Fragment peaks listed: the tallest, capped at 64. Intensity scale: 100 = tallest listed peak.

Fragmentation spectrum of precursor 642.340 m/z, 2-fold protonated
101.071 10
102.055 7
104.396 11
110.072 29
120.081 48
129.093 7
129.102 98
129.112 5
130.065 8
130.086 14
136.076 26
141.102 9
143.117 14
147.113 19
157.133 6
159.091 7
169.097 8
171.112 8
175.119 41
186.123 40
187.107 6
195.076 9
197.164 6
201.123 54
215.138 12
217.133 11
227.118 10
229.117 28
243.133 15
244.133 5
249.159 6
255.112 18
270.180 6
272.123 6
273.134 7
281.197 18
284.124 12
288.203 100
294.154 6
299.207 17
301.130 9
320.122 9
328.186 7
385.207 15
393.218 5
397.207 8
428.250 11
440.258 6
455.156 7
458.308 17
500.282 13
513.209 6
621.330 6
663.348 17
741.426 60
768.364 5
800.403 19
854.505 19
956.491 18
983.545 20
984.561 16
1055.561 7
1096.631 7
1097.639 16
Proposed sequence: DIVGVHYPDIR
Estimated probability: 99%
Chemical formula: C58H90N16O17; Cleavages seen: 8 of 10; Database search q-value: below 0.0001; Observed mass: 1282.665 Da
Ion assignments: 110.072: H immonium, 129.112: R immonium, 136.076: Y immonium, 175.119: y1, 201.123: a2, 229.117: b2, 270.180: internal IVG, 288.203: y2, 294.154: internal GVH, 328.186: b3, 385.207: b4, 500.282: y4, 513.209: internal HYPD, 621.330: b6, 663.348: y5, 800.403: y6, 956.491: y8, 1055.561: y9

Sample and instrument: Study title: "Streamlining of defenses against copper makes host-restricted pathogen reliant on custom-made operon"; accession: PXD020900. The analysed material came from Bordetella bronchiseptica. The study examines how Bordetella species cope with copper excess. Bacteria grown in Stainer-Scholte medium with or without 2 mM CuSO4 were analysed by shotgun proteomics of soluble and insoluble fractions to find copper-induced proteins. Protein digestion was performed with trypsin. Measurements were performed with Q Exactive as the instrument.